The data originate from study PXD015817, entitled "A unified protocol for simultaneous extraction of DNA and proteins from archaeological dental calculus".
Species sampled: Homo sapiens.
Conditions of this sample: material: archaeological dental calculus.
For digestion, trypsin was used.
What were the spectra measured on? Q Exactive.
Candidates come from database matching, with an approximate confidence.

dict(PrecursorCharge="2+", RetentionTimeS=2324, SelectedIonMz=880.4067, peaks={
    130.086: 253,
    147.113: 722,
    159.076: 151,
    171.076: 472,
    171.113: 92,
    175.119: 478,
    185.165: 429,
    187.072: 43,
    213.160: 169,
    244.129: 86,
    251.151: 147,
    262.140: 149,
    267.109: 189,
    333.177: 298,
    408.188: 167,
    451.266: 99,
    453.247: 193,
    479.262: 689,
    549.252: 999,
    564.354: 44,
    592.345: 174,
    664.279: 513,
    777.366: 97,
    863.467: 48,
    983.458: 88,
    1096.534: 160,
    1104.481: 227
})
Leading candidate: VIEHIM(+15.99)EDLDTN(+0.98)ADK (98%)
Monoisotopic mass: 1758.7982 Da
Precursor mass error: +0.4 ppm
Backbone bonds with an ion: 9 of 14
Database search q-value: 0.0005
Organism: Homo sapiens
Measured neutral mass: 1758.799 Da
Order not shown by the fragments: V1-I2, E3-H4, M6-D8, T11-N12
Ions assigned: {"y1-NH3+": 130.086, "y1+": 147.113, "internal N(+0.98)A-CO": 159.076, "a2+": 185.165, "internal N(+0.98)A": 187.072, "b2+": 213.160, "y2-H2O+": 244.129, "internal HI": 251.151, "y2+": 262.140, "internal EH": 267.109, "y3+": 333.177, "a4+": 451.266, "b4+": 479.262, "y5+": 549.252, "a5+": 564.354, "b5+": 592.345, "y6+": 664.279, "y7+": 777.366, "b8+": 983.458, "b9+": 1096.534}